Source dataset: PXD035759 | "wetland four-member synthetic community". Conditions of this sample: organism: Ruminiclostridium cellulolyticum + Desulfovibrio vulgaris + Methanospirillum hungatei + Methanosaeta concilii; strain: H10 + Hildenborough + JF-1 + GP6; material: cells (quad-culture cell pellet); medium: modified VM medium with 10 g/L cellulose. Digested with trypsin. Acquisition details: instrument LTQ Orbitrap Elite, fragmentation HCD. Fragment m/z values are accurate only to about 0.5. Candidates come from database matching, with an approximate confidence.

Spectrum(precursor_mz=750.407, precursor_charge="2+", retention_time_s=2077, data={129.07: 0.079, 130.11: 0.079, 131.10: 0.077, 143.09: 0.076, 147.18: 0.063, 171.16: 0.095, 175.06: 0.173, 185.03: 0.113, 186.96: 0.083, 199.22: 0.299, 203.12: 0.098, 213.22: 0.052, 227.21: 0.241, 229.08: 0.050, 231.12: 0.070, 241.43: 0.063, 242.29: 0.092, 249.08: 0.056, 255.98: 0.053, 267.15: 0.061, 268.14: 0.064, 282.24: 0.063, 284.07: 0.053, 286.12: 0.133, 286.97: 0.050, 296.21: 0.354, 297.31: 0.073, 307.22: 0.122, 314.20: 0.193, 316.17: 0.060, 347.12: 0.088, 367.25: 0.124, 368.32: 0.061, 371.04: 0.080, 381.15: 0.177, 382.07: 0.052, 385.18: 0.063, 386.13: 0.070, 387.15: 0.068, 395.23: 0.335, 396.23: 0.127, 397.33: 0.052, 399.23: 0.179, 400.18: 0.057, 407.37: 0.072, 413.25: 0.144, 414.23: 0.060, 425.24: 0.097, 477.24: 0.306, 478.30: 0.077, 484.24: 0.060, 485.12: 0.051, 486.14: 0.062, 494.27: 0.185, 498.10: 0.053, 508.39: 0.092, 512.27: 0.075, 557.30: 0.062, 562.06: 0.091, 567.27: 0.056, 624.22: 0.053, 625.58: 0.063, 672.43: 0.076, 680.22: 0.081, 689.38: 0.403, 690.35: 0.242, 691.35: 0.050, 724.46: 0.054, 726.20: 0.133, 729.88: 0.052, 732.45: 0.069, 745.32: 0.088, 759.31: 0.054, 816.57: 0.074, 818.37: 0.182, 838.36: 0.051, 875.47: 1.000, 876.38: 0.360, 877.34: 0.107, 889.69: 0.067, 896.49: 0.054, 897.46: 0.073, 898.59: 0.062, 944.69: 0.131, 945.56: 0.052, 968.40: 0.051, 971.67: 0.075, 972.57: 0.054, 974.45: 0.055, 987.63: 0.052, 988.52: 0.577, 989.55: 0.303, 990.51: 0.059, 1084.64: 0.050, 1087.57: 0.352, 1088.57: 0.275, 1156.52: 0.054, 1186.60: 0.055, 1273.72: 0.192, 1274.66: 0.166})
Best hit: LISVVLGEPDSNTR (99%)
Monoisotopic mass: 1498.7991 Da; Bond coverage: 9 of 13; From protein: serine-type D-Ala-D-Ala carboxypeptidase (Ccel_1749, B8I2V7); Position in protein: 270-283; Taxon: Ruminiclostridium cellulolyticum; Neutral mass: 1498.799 Da; Residues the ladder does not order: P9-D10, S11-T13
What each peak is: 175.06 -> y1, 477.24 -> y4, 689.38 -> y6, 818.37 -> y7, 875.47 -> y8, 988.52 -> y9, 1087.57 -> y10, 1186.60 -> y11, 1273.72 -> y12, 227.21 -> b2, 314.20 -> b3, 413.25 -> b4, 625.58 -> b6, 296.21 -> b3-H2O, 395.23 -> b4-H2O, 494.27 -> b5-H2O, 199.22 -> a2, 286.12 -> a3, 396.23 -> b4-H2O isotope, 478.30 -> y4 isotope, 876.38 -> y8 isotope, 989.55 -> y9 isotope, 1088.57 -> y10 isotope, 1274.66 -> y12 isotope